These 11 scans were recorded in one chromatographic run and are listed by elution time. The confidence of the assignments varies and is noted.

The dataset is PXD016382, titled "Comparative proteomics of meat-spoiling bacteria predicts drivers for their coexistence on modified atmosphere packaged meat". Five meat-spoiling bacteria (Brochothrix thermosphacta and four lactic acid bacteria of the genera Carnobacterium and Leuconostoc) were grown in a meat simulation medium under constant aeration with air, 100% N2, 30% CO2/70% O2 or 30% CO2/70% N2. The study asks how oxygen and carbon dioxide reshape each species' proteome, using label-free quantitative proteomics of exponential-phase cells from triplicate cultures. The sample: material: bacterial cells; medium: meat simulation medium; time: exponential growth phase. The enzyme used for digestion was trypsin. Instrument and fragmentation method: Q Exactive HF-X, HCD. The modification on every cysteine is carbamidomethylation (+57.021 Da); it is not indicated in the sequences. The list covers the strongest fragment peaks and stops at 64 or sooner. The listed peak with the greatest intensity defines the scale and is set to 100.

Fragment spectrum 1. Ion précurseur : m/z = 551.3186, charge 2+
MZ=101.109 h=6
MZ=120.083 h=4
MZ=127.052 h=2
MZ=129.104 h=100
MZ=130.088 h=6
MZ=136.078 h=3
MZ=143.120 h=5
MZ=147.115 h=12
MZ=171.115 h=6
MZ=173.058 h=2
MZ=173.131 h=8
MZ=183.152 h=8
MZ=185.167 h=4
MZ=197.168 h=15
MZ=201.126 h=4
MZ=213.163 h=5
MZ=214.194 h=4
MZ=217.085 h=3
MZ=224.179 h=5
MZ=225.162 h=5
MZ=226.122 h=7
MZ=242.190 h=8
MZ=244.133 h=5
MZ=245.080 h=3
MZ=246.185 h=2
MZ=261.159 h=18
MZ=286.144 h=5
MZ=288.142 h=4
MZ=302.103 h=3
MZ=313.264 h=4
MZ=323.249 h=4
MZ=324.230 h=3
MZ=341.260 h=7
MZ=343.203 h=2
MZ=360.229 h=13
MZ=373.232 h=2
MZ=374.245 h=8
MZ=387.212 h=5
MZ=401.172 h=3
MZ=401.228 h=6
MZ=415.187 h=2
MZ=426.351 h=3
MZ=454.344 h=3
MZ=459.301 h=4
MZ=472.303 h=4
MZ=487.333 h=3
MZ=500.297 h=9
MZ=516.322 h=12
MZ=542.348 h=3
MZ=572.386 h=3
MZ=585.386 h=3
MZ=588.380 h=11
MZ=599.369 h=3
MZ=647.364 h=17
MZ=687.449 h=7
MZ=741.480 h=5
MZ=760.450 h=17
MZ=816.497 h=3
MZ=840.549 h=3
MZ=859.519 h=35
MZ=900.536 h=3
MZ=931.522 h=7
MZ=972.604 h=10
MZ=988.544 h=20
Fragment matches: {"imm(K)": 101.109, "y1-H2O": 129.104, "y1-NH3": 130.088, "a2": 143.120, "y1": 147.115, "b2": 171.115, "y2": 246.185, "b3": 286.144, "y4": 374.245, "b4": 415.187, "y5": 487.333, "y6": 588.380, "y7": 687.449, "y8": 816.497, "y9": 931.522, "y10": 988.544}
Peptide call: IGDEVTIGAVK
How sure: high, 99%
PTMs: none
Intensity explained: 40%
Bond coverage: 9 of 10
Observed mass: 1100.623 Da
Order not fixed by the main ion series: G8-A9
Probably co-isolated: KIVIMGVVNK (2+, m/z 550.85): b2 242.190, y2 261.159, b3 341.260, y3 360.229, b4 454.344, y4 459.301, y5 516.322, b5 585.386, y6 647.364, b7 741.480, y7 760.450, b8 840.549, y8 859.519, y9 972.604

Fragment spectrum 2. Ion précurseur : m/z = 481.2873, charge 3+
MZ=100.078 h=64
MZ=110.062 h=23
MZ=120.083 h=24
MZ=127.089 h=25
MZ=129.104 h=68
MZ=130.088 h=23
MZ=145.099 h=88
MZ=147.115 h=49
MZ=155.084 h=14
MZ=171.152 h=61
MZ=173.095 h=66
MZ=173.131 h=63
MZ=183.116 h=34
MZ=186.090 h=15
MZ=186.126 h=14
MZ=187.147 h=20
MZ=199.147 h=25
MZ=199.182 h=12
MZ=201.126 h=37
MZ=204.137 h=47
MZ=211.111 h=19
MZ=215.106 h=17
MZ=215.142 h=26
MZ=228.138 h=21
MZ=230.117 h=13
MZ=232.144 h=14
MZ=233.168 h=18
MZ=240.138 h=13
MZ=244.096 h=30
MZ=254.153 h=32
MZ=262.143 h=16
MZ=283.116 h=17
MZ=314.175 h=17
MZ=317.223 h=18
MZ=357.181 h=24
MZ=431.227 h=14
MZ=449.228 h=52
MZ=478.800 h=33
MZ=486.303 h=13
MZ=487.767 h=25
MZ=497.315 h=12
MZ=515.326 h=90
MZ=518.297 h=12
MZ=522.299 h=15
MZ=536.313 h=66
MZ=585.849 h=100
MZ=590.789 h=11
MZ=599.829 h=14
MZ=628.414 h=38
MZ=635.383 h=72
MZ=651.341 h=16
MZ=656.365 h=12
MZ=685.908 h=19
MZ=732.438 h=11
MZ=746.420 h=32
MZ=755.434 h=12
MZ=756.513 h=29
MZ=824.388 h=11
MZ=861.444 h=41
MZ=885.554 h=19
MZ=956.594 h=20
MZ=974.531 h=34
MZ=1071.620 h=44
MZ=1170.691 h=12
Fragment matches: {"y1-H2O": 129.104, "y1-NH3": 130.088, "a2": 145.099, "y1": 147.115, "b2-H2O": 155.084, "internal-VV-CO": 171.152, "b2": 173.095, "y2-H2O": 186.126, "internal-TL-CO": 187.147, "internal-VV": 199.147, "y4-NH3++": 201.126, "y2": 204.137, "internal-VD": 215.106, "internal-TL": 215.142, "b3-H2O": 254.153, "internal-VVD": 314.175, "y3": 317.223, "y9++": 478.800, "y5-H2O": 497.315, "y5": 515.326, "y10++": 536.313, "y11++": 585.849, "y6": 628.414, "y12++": 635.383, "y13++": 685.908, "y7": 756.513, "y8": 885.554, "y9": 956.594, "y10": 1071.620, "y11": 1170.691}
Peptide call: ATVVDAEKLPTLGK
How sure: high, 99%
PTMs: none
Intensity explained: 60%
Bond coverage: 12 of 13
Observed mass: 1440.840 Da
Order not fixed by the main ion series: P10-T11
Probably co-isolated: LNEIIDDLNKEK (3+, m/z 481.94): b2 228.138, b3 357.181, y4 518.297, y6 746.420, y7 861.444, y8 974.531

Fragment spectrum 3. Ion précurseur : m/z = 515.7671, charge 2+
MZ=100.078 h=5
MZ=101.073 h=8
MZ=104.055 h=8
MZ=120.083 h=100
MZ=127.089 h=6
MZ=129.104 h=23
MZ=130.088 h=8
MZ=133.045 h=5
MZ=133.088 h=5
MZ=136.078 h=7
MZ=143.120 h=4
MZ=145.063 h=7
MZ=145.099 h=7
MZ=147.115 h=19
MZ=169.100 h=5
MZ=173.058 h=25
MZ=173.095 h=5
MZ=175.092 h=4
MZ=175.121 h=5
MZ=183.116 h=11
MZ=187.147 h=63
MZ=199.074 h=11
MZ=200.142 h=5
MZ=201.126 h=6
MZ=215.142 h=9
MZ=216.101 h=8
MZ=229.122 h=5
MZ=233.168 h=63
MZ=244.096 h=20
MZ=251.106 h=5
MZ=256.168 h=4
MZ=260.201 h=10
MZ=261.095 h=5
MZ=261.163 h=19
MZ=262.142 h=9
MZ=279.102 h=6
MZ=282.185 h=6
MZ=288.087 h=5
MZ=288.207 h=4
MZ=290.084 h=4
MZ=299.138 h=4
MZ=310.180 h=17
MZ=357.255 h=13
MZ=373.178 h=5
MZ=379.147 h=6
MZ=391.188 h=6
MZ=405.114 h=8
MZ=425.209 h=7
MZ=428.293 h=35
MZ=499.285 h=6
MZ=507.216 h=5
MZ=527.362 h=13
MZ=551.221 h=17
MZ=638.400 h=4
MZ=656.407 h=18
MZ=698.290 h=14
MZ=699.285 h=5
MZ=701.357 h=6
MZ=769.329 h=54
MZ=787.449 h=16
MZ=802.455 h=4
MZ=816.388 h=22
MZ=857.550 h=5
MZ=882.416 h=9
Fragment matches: {"y1-H2O": 129.104, "y1-NH3": 130.088, "imm(Y)": 136.078, "y1": 147.115, "a2": 187.147, "b2": 215.142, "y2": 310.180, "y3": 425.209, "y5": 701.357, "y6": 816.388}
Peptide call: TLDYLDYK
How sure: fairly high, 95%
PTMs: none
Intensity explained: 22%
Bond coverage: 5 of 7
Observed mass: 1029.520 Da
Order not fixed by the main ion series: T1-L2, Y4-L5

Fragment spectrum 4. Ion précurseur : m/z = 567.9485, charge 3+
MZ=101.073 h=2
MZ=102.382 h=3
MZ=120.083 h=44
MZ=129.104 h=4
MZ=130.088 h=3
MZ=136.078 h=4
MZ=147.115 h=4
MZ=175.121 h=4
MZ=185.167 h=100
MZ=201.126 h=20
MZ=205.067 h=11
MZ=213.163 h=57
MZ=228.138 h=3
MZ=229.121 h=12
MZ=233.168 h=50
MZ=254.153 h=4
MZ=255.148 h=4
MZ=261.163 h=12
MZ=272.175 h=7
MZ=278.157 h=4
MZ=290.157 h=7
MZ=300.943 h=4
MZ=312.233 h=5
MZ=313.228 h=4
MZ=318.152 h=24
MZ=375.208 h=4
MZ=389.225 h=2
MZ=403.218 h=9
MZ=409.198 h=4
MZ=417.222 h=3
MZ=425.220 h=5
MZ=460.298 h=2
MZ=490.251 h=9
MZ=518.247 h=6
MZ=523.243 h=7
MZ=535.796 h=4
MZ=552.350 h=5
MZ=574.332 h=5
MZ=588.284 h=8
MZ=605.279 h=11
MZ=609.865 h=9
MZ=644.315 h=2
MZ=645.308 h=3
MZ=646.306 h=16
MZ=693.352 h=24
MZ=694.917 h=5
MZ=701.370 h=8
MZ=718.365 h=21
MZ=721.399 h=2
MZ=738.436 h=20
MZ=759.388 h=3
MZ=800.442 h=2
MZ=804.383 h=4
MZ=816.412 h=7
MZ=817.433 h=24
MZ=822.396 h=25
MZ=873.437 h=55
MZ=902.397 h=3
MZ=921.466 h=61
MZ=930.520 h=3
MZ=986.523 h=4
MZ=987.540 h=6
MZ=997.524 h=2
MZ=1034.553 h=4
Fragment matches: {"imm(Q)": 101.073, "imm(Y)": 136.078, "y1": 175.121, "y3": 425.220, "y4": 588.284, "y5": 701.370, "y6": 800.442, "b7": 902.397}
Peptide call: MNHYVEQVLYYSR
How sure: fairly high, 90%
PTMs: none
Intensity explained: 5%
Bond coverage: 5 of 12
Taxon: Carnobacterium divergens
Observed mass: 1700.824 Da
Order not fixed by the main ion series: M1-Q7, Y11-S12
Probably co-isolated: FLGGIQDMPR (2+, m/z 567.30): b2 261.163, y2 272.175, b4 375.208, y3 403.218, y4 518.247, y5 646.306, y6 759.388, y7 816.412, y8 873.437, y9 986.523

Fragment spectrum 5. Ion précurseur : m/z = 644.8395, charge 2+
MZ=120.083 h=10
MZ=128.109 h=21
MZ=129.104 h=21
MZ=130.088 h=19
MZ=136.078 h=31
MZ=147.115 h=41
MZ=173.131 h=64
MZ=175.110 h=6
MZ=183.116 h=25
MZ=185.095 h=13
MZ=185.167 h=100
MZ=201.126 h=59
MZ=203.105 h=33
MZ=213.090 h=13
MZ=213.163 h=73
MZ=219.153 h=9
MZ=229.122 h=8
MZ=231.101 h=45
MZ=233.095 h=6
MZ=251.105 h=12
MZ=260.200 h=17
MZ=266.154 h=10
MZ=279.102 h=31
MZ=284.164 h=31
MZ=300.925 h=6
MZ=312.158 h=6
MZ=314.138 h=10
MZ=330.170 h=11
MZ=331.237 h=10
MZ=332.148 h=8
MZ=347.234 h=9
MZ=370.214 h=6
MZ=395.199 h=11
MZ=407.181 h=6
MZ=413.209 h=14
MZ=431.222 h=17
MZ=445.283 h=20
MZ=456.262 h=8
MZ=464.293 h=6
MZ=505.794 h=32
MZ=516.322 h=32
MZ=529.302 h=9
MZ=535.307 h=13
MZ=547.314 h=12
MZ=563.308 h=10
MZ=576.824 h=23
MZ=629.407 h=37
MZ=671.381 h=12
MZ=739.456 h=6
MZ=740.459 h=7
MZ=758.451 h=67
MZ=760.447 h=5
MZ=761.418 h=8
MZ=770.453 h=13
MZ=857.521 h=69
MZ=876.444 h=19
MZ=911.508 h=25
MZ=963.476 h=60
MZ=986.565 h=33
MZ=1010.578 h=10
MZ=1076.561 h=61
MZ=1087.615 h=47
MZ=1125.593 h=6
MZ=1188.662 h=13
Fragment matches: {"imm(F)": 120.083, "y1-H2O": 129.104, "y1-NH3": 130.088, "imm(Y)": 136.078, "y1": 147.115, "a2": 251.105, "y2": 260.200, "b2": 279.102, "y8++": 456.262, "y4": 464.293, "y9++": 505.794, "y10++": 563.308, "y6": 739.456, "y8": 911.508, "y9": 1010.578}
Peptide call: YDVGDKFGFLK
How sure: high, 99%
PTMs: none
Intensity explained: 19%
Bond coverage: 7 of 10
Observed mass: 1287.664 Da
Order not fixed by the main ion series: G4-D5, K6-F7, G8-F9
Probably co-isolated: VTTEVELANALK (2+, m/z 644.37): b2 201.126, y3 331.237, b4 431.222, y4 445.283, y5 516.322, y6 629.407, y7 758.451, y8 857.521, y9 986.565, y10 1087.615, y11 1188.662

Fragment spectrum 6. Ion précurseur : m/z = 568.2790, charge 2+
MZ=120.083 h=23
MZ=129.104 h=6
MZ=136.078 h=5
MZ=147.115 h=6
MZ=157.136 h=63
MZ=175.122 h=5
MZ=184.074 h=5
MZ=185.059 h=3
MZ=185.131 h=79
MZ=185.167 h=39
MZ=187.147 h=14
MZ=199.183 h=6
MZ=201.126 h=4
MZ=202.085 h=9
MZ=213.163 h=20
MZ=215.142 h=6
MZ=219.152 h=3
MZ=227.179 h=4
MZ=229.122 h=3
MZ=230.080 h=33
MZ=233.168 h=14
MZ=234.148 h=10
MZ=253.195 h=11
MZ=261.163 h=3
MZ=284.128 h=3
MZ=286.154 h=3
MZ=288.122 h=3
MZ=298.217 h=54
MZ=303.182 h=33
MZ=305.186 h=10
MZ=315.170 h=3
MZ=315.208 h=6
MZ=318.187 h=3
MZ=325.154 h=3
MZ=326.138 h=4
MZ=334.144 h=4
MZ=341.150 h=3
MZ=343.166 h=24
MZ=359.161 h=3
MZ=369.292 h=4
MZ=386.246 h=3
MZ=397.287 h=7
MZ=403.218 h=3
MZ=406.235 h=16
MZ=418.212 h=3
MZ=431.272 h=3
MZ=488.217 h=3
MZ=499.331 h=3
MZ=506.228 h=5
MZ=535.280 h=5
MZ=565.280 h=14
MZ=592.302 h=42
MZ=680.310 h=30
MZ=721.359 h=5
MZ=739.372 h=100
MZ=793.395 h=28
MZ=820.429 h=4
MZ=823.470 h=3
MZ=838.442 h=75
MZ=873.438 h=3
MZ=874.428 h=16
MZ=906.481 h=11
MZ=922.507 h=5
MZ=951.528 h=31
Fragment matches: {"imm(F)": 120.083, "y1": 175.122, "a2": 202.085, "b2": 230.080, "y2-NH3": 286.154, "y2": 303.182, "a3": 315.170, "b3-H2O": 325.154, "b3-NH3": 326.138, "b3": 343.166, "y3": 418.212, "y4": 565.280, "y5": 680.310, "y6": 793.395, "y7": 906.481}
Peptide call: NDLLDFDQR
How sure: high, 99%
PTMs: none
Intensity explained: 24%
Bond coverage: 7 of 8
Taxon: Carnobacterium divergens
Observed mass: 1134.543 Da
Order not fixed by the main ion series: N1-D2
Probably co-isolated: ALIVFGETASK (2+, m/z 568.33): y1 147.115, b2 185.131, y2 234.148, b3 298.217, y3 305.186, b4 397.287, y4 406.235, y5 535.280, y6 592.302, y7 739.372, y8 838.442, y9 951.528

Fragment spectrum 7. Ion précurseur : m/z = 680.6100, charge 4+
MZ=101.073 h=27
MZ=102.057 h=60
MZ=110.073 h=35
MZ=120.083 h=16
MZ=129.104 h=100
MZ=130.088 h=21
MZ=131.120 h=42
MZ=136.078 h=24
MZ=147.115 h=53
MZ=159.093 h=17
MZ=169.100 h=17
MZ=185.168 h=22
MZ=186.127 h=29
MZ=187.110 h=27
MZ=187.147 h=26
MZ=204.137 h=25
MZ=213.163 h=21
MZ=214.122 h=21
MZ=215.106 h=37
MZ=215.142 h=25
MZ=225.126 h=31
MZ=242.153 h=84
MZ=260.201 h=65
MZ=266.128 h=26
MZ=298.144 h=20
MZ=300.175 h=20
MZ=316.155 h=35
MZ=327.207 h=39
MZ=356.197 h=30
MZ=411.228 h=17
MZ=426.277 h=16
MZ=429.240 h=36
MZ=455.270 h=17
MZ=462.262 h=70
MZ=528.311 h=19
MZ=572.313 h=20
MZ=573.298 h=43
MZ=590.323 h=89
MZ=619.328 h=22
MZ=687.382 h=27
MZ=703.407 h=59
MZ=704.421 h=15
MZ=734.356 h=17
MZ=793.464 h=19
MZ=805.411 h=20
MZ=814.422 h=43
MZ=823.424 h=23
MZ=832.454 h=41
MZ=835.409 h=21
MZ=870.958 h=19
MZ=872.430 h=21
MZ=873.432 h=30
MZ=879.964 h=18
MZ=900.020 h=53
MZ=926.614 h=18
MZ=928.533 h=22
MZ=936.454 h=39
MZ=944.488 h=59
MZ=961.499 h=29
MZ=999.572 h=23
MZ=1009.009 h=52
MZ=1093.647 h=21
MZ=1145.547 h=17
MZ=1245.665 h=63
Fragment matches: {"imm(Q)": 101.073, "imm(E)": 102.057, "imm(H)": 110.073, "y1-H2O": 129.104, "y1-NH3": 130.088, "y1": 147.115, "internal-IV-CO": 185.168, "a2": 187.110, "internal-TI-CO": 187.147, "internal-IV": 213.163, "b2": 215.106, "internal-TI": 215.142, "internal-LQ": 242.153, "y2": 260.201, "internal-QH": 266.128, "b3-H2O": 298.144, "b3": 316.155, "b4-H2O": 411.228, "b4": 429.240, "y4": 462.262, "b5": 528.311, "y5-H2O": 572.313, "y5-NH3": 573.298, "y5": 590.323, "y6": 703.407, "b15-H2O++": 814.422, "b15++": 823.424, "y7": 832.454, "b16-H2O++": 870.958, "y15-NH3++": 873.432, "b16++": 879.964, "b17++": 944.488, "y8": 961.499, "b18++": 1009.009}
Peptide call: VDTIVISTQHHPDTTLEELQSDIK
How sure: high, 99%
PTMs: none
Intensity explained: 64%
Bond coverage: 12 of 23
Taxon: Carnobacterium divergens
Observed mass: 2718.411 Da
Order not fixed by the main ion series: V1-D2, I6-T15, S21-D22

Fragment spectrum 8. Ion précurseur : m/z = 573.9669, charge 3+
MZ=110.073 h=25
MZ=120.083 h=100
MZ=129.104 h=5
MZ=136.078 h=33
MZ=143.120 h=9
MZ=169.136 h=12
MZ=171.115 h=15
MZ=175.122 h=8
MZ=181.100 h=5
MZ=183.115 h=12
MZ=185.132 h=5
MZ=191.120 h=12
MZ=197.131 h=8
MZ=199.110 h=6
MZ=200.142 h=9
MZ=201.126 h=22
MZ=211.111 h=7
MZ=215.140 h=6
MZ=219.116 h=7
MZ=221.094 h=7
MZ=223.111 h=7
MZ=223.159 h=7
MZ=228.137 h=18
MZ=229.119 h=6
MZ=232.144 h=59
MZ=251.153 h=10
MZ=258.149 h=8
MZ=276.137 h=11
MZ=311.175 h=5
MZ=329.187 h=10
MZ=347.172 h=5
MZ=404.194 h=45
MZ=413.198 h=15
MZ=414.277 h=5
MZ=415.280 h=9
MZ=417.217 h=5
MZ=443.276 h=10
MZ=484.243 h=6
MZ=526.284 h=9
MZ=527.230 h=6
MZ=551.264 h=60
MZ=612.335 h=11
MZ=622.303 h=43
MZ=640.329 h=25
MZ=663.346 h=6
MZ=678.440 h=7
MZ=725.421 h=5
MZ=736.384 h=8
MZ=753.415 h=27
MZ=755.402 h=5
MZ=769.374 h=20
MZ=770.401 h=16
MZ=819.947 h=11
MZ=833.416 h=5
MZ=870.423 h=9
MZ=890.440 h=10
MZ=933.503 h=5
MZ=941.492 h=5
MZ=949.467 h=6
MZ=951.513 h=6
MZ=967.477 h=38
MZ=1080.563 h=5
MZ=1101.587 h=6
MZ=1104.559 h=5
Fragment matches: {"imm(H)": 110.073, "imm(F)": 120.083, "internal-PT-CO": 171.115, "y1": 175.122, "internal-PT-H2O": 181.100, "internal-FA-CO": 191.120, "internal-PT": 199.110, "a2": 200.142, "b2-NH3": 211.111, "internal-FA": 219.116, "internal-HI-CO": 223.159, "b2": 228.137, "y2": 232.144, "internal-HI": 251.153, "y5++": 276.137, "y3": 347.172, "y4": 404.194, "internal-FQH": 413.198, "internal-PTFA": 417.217, "y9++": 484.243, "internal-FQHI": 526.284, "y5": 551.264, "a5": 612.335, "y6": 622.303, "b5": 640.329, "a6": 725.421, "b6-NH3": 736.384, "b6": 753.415, "y7": 769.374, "y8": 870.423, "b8-H2O": 933.503, "y9-H2O": 949.467, "b8": 951.513, "y9": 967.477, "y10": 1080.563}
Peptide call: LNFQHIPTFAFGDGR
How sure: high, 99%
PTMs: none
Intensity explained: 72%
Bond coverage: 11 of 14
Observed mass: 1718.879 Da
Order not fixed by the main ion series: L1-N2, F3-H5

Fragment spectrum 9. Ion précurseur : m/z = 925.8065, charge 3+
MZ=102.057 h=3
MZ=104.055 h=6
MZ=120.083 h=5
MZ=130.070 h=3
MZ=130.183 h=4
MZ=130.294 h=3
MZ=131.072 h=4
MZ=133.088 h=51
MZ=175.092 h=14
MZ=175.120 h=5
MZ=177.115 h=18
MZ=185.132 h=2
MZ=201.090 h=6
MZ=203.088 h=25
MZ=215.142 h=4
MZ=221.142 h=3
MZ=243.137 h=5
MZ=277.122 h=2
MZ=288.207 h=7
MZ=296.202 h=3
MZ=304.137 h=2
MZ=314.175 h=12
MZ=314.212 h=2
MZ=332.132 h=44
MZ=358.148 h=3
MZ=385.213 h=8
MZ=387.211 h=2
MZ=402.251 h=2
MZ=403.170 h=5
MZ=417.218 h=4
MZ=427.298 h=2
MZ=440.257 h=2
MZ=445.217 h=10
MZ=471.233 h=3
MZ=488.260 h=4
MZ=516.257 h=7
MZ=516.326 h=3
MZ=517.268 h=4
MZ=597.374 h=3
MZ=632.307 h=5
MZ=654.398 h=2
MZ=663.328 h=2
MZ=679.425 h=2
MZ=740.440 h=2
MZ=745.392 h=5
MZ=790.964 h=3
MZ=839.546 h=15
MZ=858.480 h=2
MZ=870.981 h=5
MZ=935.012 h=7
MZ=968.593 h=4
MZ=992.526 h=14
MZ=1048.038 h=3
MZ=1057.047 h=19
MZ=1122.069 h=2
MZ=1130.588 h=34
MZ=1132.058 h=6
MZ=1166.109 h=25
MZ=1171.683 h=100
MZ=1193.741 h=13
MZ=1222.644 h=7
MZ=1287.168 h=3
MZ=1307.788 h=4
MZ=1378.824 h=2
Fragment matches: {"imm(E)": 102.057, "imm(M)": 104.055, "imm(F)": 120.083, "a2": 175.092, "y1": 175.120, "internal-LA": 185.132, "internal-AE": 201.090, "b2": 203.088, "internal-EL-CO": 215.142, "internal-EL": 243.137, "internal-FE": 277.122, "y2": 288.207, "a3": 304.137, "internal-AEL": 314.175, "b3": 332.132, "internal-AELA": 385.213, "b4": 445.217, "a5": 488.260, "b5": 516.257, "y4": 516.326, "y10++": 597.374, "y11++": 654.398, "b6": 663.328, "y13++": 740.440, "y14++": 790.964, "y7": 839.546, "y15++": 870.981, "y16++": 935.012, "y8": 968.593, "y17++": 992.526, "y18-H2O++": 1048.038, "y18++": 1057.047, "y19-NH3++": 1122.069, "y19++": 1130.588, "y20++": 1166.109, "y10": 1193.741, "y21++": 1222.644, "y22++": 1287.168, "y11": 1307.788, "y12": 1378.824}
Peptide call: MAELAFEDQCTTANPKEPLIVELR
How sure: high, 99%
PTMs: only the fixed ones
Intensity explained: 59%
Bond coverage: 18 of 23
Observed mass: 2774.398 Da
Order not fixed by the main ion series: M1-A2, P15-K16, P18-I20, V21-E22

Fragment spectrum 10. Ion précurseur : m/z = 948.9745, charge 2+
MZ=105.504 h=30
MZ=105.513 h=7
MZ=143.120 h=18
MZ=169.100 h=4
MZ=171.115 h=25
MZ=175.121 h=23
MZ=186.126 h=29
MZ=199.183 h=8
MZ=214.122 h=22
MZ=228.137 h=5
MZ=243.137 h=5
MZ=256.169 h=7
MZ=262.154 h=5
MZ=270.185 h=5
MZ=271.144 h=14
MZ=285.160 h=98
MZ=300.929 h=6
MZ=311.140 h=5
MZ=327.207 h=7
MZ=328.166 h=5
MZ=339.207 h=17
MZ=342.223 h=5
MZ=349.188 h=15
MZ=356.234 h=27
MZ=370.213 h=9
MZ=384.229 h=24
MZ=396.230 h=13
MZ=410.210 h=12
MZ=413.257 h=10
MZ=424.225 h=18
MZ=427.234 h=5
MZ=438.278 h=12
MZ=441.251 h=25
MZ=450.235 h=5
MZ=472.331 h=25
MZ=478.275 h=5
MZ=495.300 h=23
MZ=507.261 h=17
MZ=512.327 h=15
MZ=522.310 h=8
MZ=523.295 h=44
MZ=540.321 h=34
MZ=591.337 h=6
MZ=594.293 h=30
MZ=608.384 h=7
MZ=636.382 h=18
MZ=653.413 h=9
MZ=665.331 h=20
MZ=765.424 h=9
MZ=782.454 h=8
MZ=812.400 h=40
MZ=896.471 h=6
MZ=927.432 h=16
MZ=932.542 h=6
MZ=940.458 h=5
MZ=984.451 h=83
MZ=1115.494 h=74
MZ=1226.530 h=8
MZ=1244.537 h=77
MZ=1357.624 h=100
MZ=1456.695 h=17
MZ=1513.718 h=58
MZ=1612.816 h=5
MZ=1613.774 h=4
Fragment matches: {"a2": 143.120, "b2": 171.115, "y1": 175.121, "internal-NV-CO": 186.126, "internal-NV": 214.122, "internal-LN": 228.137, "internal-LE": 243.137, "internal-VGV": 256.169, "y2": 262.154, "internal-GVL": 270.185, "internal-NVG": 271.144, "b3": 285.160, "internal-LNV": 327.207, "y3": 349.188, "a4": 356.234, "internal-NVGV": 370.213, "b4": 384.229, "a5": 413.257, "b5-NH3": 424.225, "b5": 441.251, "y4": 450.235, "y5": 507.261, "a6": 512.327, "b6-H2O": 522.310, "b6-NH3": 523.295, "b6": 540.321, "y6": 594.293, "b7-NH3": 636.382, "b7": 653.413, "y7": 665.331, "b8-NH3": 765.424, "b8": 782.454, "y8": 812.400, "b9-NH3": 896.471, "y9": 927.432, "p-NH3++": 940.458, "y10": 984.451, "y11": 1115.494, "y12-H2O": 1226.530, "y12": 1244.537, "y13": 1357.624, "y14": 1456.695, "y15": 1513.718}
Peptide call: GLNVGVLEMGDFASGTSSR
How sure: high, 99%
PTMs: none
Intensity explained: 84%
Bond coverage: 17 of 18
Observed mass: 1895.934 Da
Order not fixed by the main ion series: G1-L2

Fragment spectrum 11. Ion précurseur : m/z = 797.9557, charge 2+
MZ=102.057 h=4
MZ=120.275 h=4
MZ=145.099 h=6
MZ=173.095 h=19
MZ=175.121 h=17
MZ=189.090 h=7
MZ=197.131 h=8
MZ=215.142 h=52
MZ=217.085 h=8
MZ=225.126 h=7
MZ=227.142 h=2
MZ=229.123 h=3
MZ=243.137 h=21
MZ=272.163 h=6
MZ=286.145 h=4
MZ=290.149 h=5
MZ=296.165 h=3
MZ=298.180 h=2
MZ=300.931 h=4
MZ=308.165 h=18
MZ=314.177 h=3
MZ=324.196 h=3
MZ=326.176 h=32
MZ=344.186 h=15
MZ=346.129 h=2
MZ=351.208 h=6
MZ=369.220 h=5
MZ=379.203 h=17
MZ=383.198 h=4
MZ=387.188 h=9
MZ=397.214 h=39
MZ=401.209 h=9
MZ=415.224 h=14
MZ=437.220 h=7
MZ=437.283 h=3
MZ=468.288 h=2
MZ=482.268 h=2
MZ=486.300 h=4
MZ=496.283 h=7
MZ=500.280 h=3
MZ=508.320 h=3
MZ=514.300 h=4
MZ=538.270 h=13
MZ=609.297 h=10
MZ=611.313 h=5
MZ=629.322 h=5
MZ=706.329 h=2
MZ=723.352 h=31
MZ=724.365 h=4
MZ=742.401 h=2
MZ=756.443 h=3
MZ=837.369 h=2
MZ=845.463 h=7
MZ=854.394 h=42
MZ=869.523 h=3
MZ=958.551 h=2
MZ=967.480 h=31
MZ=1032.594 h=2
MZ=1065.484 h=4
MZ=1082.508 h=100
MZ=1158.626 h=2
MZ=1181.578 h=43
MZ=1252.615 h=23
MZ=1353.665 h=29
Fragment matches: {"imm(E)": 102.057, "y2-NH3": 227.142, "b3": 324.196, "b4": 437.283, "b5": 508.320, "y7": 845.463, "y8": 958.551, "y10": 1158.626}
Peptide call: (-17.03)-QVLLAEIPDFKNPK
How sure: medium, 65%
Observed mass: 1593.897 Da
Probably co-isolated: SEEDTYLFFTTLK (2+, m/z 797.40): b2 217.085, b3 346.129, y6 756.443, y7 869.523, y8 1032.594